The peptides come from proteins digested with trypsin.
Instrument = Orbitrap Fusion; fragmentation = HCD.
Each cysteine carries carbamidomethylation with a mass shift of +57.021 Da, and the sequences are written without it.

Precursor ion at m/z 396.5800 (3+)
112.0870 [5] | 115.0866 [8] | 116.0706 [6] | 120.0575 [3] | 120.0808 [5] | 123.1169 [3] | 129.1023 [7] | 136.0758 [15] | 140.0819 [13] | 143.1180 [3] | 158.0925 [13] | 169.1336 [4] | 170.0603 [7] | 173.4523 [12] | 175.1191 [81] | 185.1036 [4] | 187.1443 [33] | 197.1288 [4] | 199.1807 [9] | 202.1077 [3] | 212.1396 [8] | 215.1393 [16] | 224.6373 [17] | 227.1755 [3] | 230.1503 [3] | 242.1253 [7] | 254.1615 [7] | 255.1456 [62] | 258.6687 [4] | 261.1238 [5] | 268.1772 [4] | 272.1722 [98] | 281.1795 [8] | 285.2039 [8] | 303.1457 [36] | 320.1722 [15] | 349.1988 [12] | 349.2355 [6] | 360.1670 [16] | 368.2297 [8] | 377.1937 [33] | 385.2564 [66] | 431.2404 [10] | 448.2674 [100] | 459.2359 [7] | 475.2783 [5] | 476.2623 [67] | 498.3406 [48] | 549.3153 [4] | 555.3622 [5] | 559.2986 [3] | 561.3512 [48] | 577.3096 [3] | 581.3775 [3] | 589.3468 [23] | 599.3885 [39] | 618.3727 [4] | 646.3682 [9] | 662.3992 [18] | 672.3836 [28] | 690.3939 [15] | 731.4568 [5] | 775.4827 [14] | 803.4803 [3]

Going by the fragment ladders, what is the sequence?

Neutral mass 1186.718 Da (precursor m/z 396.5800, 3+).

The y series goes from the C-terminus, and its starting value is water plus a proton (19.018):
y1 175.1191: +156.1013 = R
y2 272.1722: +97.0531 = P
y3 385.2564: +113.0842 = L/I
y4 498.3406: +113.0842 = L/I
y5 599.3885: +101.0479 = T
Interval from the last y ion to the full peptide (MH+): 588.34 = an open gap

b ladder (N-terminus first), start = proton (1.007):
b2 320.1722: +319.1649 = a gap that may be R + Y (this step gives no order)
b3 377.1937: +57.0215 = G
b4 476.2623: +99.0686 = V
b5 589.3468: +113.0845 = L/I
b6 690.3939: +101.0471 = T
b7 803.4803: +113.0864 = L/I
From the final b ion to the full peptide (MH+, water subtracted): 366.23 = an open gap

These steps get as far as {319.1649}GVLTLLPR, leaving the gaps open. L is written for L/I.

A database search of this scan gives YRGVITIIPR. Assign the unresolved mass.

319.1649: YR, 319.164 by calculation
The whole peptide comes to 1186.719 Da, against 1186.718 measured.

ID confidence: high
Fragment matches: imm. R-NH3 at 112.0870 | imm. Y at 136.0758 | y1-NH3 at 158.0925 | y1 at 175.1191 | int IT-CO at 187.1443 | int IT-H2O at 197.1288 | int II-CO at 199.1807 | int IT at 215.1393 | int II at 227.1755 | y2-H2O at 254.1615 | y2-NH3 at 255.1456 | y2 at 272.1722 | b2-NH3 at 303.1457 | b2 at 320.1722 | a3 at 349.1988 | b3-NH3 at 360.1670 | y3-NH3 at 368.2297 | b3 at 377.1937 | y3 at 385.2564 | a4 at 448.2674 | b4-NH3 at 459.2359 | b4 at 476.2623 | y4 at 498.3406 | a5 at 561.3512 | y5-H2O at 581.3775 | b5 at 589.3468 | y5 at 599.3885 | a6 at 662.3992 | b6-H2O at 672.3836 | b6 at 690.3939 | a7 at 775.4827 | b7 at 803.4803